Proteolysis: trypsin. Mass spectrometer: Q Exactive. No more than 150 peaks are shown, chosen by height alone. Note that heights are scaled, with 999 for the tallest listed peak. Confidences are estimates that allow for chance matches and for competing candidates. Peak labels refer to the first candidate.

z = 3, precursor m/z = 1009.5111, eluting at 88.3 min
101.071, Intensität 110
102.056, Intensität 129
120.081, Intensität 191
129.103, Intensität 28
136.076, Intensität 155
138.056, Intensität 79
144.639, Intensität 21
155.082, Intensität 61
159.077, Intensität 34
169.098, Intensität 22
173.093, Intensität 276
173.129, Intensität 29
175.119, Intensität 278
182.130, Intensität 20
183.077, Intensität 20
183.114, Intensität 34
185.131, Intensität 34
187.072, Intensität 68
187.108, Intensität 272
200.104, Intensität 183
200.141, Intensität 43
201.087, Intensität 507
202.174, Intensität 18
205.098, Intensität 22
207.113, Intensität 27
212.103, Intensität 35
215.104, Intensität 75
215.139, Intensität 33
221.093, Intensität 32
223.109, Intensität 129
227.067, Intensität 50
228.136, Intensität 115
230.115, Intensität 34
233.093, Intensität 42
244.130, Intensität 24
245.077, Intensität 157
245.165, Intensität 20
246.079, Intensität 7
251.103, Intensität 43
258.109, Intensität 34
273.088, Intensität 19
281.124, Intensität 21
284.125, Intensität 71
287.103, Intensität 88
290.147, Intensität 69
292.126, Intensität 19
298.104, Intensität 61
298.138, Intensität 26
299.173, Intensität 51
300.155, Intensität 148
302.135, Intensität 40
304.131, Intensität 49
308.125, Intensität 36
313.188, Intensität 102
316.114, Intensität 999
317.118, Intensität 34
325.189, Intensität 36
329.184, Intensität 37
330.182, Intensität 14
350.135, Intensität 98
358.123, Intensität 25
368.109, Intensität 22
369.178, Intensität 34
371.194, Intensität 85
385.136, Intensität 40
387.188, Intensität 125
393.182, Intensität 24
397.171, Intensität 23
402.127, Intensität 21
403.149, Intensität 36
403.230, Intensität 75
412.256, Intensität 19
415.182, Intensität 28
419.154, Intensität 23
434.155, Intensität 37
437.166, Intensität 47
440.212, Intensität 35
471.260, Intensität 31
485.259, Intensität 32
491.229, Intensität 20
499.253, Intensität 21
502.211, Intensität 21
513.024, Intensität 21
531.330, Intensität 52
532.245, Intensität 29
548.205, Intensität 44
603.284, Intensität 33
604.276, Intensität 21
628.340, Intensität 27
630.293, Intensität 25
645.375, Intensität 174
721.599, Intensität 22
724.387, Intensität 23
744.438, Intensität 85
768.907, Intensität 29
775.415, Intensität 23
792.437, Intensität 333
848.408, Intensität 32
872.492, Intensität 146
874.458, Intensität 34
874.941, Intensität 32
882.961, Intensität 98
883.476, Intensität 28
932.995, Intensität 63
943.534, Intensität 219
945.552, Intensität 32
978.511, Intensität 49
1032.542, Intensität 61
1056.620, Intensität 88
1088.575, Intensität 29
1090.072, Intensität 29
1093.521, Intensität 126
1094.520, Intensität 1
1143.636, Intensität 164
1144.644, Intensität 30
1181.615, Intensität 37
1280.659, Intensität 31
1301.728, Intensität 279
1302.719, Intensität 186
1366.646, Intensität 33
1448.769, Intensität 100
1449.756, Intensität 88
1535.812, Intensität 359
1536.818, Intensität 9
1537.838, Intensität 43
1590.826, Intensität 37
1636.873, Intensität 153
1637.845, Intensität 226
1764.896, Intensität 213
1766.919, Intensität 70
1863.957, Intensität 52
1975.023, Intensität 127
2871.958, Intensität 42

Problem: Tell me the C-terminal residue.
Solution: Arginine, R.

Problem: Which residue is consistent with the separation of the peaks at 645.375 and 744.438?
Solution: Difference 99.063, in line with valine (V) (residue mass 99.068).

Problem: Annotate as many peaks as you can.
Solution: 175.119 [y1]; 290.147 [y2]; 403.230 [y3]; 531.330 [y4]; 645.375 [y5]; 744.438 [y6]; 872.492 [y7]; 943.534 [y8]; 1056.620 [y9]; 1143.636 [y10]; 1301.728 [y12]; 1448.769 [y13]; 1535.812 [y14]; 1636.873 [y15]; 1764.896 [y16]; 882.961 [y16++]; 1863.957 [y17]; 1088.575 [y20++]; 1181.615 [y22++]; 201.087 [b2]; 316.114 [b3]; 415.182 [b4]; 502.211 [b5]; 628.340 [y5-NH3]; 874.458 [y16-NH3++]; 1975.023 [y18-NH3]; 183.077 [b2-H2O]; 298.104 [b3-H2O]; 397.171 [b4-H2O]; 173.093 [a2]; 387.188 [a4]; 159.077 [internal-GT]; 169.098 [internal-VS-H2O]; 187.072 [internal-GE]; 187.108 [internal-VS]; 200.104 [internal-AQ]; 200.141 [internal-QV-CO]; 205.098 [internal-FG]; 212.103 [internal-QT-H2O]; 215.104 [internal-DV]; 221.093 [internal-YG]; 223.109 [internal-SY-CO]; 227.067 [internal-ED-H2O]; 228.136 [internal-QV]; 230.115 [internal-QT]; 233.093 [internal-SY-H2O]; 245.077 [internal-ED]; 251.103 [internal-SY]; 284.125 [internal-DVS-H2O]; 299.173 [internal-AQV]; 300.155 [internal-GEL]; 302.135 [internal-DVS]; 308.125 [internal-SYG]; 313.188 [internal-LAQ]; 329.184 [internal-VQT]; 350.135 [internal-YGE]; 371.194 [internal-GELA]; 412.256 [internal-LAQV]; 437.166 [internal-SYGE]; 101.071 [immonium Q]; 102.056 [immonium E]; 120.081 [immonium F]; 136.076 [immonium Y]; 246.079 [internal-ED 13C]; 317.118 [b3 13C]; 1144.644 [y10 13C]; 1302.719 [y12 13C]; 1536.818 [y14 13C]

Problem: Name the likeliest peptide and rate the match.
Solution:
1. AEDVSYGELAQVQTSFGTSLAQVNKLDR - secure, 99%

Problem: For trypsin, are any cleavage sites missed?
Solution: 1 in total, after K25.

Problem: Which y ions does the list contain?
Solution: y1, y2, y3, y4, y5, y6, y7, y8, y9, y10, y12, y13, y14, y15, y16, y17, y20 and y22.